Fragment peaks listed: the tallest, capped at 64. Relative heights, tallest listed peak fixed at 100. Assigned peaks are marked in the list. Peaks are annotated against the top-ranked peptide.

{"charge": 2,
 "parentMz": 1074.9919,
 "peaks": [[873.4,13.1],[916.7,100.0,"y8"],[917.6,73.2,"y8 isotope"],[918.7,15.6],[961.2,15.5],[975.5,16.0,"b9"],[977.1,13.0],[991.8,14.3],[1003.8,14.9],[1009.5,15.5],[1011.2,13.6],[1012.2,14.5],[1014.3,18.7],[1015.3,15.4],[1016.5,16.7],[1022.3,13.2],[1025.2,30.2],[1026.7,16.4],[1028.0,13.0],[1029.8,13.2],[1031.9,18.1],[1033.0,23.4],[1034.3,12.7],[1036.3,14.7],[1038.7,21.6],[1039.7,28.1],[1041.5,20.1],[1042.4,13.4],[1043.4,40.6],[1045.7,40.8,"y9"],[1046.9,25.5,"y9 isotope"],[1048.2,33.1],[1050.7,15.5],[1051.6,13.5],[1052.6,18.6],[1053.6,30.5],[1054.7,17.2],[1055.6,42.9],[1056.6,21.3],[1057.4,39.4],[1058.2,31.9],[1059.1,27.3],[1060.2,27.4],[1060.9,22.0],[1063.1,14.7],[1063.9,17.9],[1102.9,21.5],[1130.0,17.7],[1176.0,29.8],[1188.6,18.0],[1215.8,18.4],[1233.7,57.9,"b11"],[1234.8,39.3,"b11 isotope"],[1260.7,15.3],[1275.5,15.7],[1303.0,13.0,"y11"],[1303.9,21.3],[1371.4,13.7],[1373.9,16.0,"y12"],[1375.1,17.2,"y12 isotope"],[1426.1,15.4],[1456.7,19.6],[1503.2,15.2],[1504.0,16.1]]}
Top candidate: LEDSAMEAQEEPGPITFER
Match confidence: 90%
Molecular formula: C91H141N23O35S
Intensity explained: 27%
Cleavages seen: 5 of 18
Neutral mass: 2147.969 Da
Residues the ladder does not order: L1-E7, P12-R19

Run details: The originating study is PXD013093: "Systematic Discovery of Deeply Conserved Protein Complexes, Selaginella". Sample source (organism): Selaginella moellendorffii. Recorded for this sample: run type: fraction series; material: green tissue; extract: native protein extract, size exclusion chromatography; fraction: SEC fraction 20. enzyme=trypsin. The measurements were made on Orbitrap Fusion Lumos. Low-resolution MS/MS; allow 0.5 m/z on fragment masses.